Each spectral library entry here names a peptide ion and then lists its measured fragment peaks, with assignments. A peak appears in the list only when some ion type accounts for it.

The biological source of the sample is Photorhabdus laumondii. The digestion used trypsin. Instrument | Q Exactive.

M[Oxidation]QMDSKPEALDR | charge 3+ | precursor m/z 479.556
101.072 12 "Imm-Q"
102.055 5 "Imm-E"
104.053 7 "Imm-M"
175.119 28 "y_1"
198.124 6 "internal SK-H2O"
199.108 6 "internal PE-CO"
212.103 8 "b_2-CH4SO"
216.135 20 "internal SK"
227.103 6 "internal PE"
247.075 3 "internal MD"
259.075 7 "b_2-NH3"
276.101 15 "b_2"
290.146 6 "y_2"
341.681 5 "y_6-H2O(2+)"
343.144 3 "b_3-CH4SO"
350.685 50 "y_6(2+)"
403.231 9 "y_3"
407.142 5 "b_3"
414.733 8 "y_7(2+)"
473.878 4 "p-NH3(3+)"
474.269 25 "y_4"
515.763 23 "y_9(2+)"
522.167 3 "b_4"
581.283 24 "y_10(2+)"
585.299 3 "y_5-H2O"
603.311 19 "y_5"
636.307 4 "y_11-H2O(2+)"
636.800 25 "y_11-NH3(2+)"
700.363 100 "y_6"
Confidence: 0.99

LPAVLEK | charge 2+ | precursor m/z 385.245
70.066 53 "Imm-P"
72.082 11 "Imm-V"
84.082 6 "Imm-K-NH3"
86.097 100 "Imm-L/I"
102.056 1 "Imm-E"
129.103 10 "y_1-H2O"
130.087 5 "y_1-NH3"
141.102 7 "internal PA-CO"
143.118 2 "internal AV-CO"
147.113 11 "y_1"
169.098 11 "internal PA"
171.113 3 "internal AV"
183.149 10 "a_2"
211.145 6 "b_2"
213.161 1 "internal VL"
243.135 2 "internal LE"
258.146 2 "y_2-H2O"
268.166 11 "internal PAV"
276.156 6 "y_2"
282.183 1 "b_3"
284.197 2 "internal AVL"
328.703 92 "y_6(2+)"
353.255 3 "a_4"
381.250 5 "b_4"
389.240 10 "y_3"
413.242 2 "internal AVLE"
488.308 9 "y_4"
510.292 4 "internal PAVLE"
559.341 23 "y_5"
656.397 25 "y_6"
Confidence: 0.99

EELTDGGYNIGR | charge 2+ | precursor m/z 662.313
102.056 12 "a_1"
136.076 7 "Imm-Y"
175.119 12 "y_1"
187.144 15 "internal LT-CO"
189.086 4 "internal TD-CO"
197.129 9 "internal LT-H2O"
215.139 21 "internal LT"
217.082 7 "internal TD"
231.098 46 "a_2"
232.141 37 "y_2"
241.082 30 "b_2-H2O"
259.093 91 "b_2"
345.225 10 "y_3"
354.167 18 "b_3-H2O"
372.177 9 "b_3"
455.215 16 "b_4-H2O"
459.269 19 "y_4"
473.224 3 "b_4"
476.729 3 "y_9(2+)"
524.264 5 "y_10-H2O(2+)"
570.243 3 "b_5-H2O"
622.333 15 "y_5"
679.353 21 "y_6"
684.284 3 "b_7-H2O"
736.375 99 "y_7"
833.387 4 "y_8-H2O"
834.379 4 "y_8-NH3"
851.402 97 "y_8"
934.439 7 "y_9-H2O"
935.431 5 "y_9-NH3"
952.449 100 "y_9"
1047.528 3 "y_10-H2O"
1065.535 39 "y_10"
Confidence: 0.99

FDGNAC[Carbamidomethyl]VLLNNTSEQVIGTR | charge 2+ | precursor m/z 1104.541
175.119 12 "y_1"
243.109 6 "internal GNA"
260.106 6 "internal C[Carbamidomethyl]V"
263.103 7 "b_2"
276.167 6 "y_2"
287.099 6 "internal DGN"
331.143 6 "internal AC[Carbamidomethyl]V"
333.188 64 "y_3"
358.136 13 "internal DGNA"
373.191 6 "internal C[Carbamidomethyl]VL"
434.167 10 "b_4"
446.272 34 "y_4"
477.209 5 "a_5"
487.192 5 "b_5-H2O"
488.174 7 "b_5-NH3"
505.204 23 "b_5"
545.341 14 "y_5"
648.209 11 "b_6-NH3"
665.235 9 "b_6"
673.400 17 "y_6"
736.307 5 "a_7"
746.291 4 "b_7-H2O"
747.277 17 "b_7-NH3"
764.303 12 "b_7"
802.443 10 "y_7"
849.394 4 "a_8"
860.362 12 "b_8-NH3"
877.386 10 "b_8"
889.474 24 "y_8"
973.449 6 "b_9-NH3"
990.517 26 "y_9"
1087.532 8 "y_10-NH3"
1201.581 13 "y_11-NH3"
1218.608 100 "y_11"
1314.669 11 "y_12-NH3"
1331.693 88 "y_12"
1427.754 11 "y_13-NH3"
1444.778 91 "y_13"
1543.845 27 "y_14"
1703.879 27 "y_15"
1774.912 7 "y_16"
Confidence: 0.99

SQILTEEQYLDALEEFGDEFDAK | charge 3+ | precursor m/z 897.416
185.129 7 "internal AL"
215.139 9 "internal LT"
216.098 100 "b_2"
218.150 29 "y_2"
229.119 10 "internal LD"
231.095 7 "internal TE"
241.082 10 "internal EE-H2O"
243.134 18 "internal LE"
259.091 16 "internal EE"
300.156 13 "internal LDA"
302.099 8 "internal GDE"
320.125 7 "internal FGD"
329.182 70 "b_3"
333.177 25 "y_3"
372.177 7 "internal LEE"
392.185 13 "internal YLD"
442.267 28 "b_4"
449.167 8 "internal EFGD"
480.246 25 "y_4"
488.200 7 "internal TEEQ"
520.242 7 "internal QYLD"
525.305 7 "b_5-H2O"
543.315 16 "b_5"
591.279 9 "y_5-H2O"
609.289 27 "y_5"
654.347 13 "b_6-H2O"
672.357 11 "b_6"
724.315 23 "y_6"
781.337 98 "y_7"
801.400 12 "b_7"
911.456 8 "b_8-H2O"
928.406 78 "y_8"
929.424 53 "y_8 13C"
930.443 17 "y_8 13C2"
1039.438 15 "y_9-H2O"
1057.450 58 "y_9"
1092.522 28 "b_9"
1168.481 16 "y_10-H2O"
1186.492 69 "y_10"
1205.608 7 "b_10"
1299.578 23 "y_11"
1320.636 9 "b_11"
1370.615 12 "y_12"
1373.662 7 "b_12-H2O"
1391.672 15 "b_12"
1485.641 21 "y_13"
1598.727 7 "y_14"
Confidence: 0.99